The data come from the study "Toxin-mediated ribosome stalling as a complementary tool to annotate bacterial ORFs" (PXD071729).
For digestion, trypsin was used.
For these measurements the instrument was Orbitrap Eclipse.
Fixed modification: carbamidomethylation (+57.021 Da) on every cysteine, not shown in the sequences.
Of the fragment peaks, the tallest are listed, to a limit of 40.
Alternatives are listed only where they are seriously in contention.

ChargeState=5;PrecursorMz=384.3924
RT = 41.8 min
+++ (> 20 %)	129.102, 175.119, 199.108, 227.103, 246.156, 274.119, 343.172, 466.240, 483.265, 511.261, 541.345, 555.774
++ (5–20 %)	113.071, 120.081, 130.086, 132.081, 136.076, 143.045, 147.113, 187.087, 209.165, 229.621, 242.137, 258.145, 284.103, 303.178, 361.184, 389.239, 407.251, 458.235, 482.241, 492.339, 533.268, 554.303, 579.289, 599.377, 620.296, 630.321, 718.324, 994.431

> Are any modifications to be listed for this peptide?
None.

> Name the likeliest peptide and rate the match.
1. GERPAAPEFPDRHPDAR 99%

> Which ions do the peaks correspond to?
immonium F at 120.081, y(1) at 175.119, y(4)++ at 229.621, y(2) at 246.156, b(3) at 343.172, y(3) at 361.184, y(4) at 458.235, y(8)++ at 482.241, a(5) at 483.265, b(5) at 511.261, y(9)++ at 555.774, y(10)++ at 620.296, internal PDRHPD at 718.324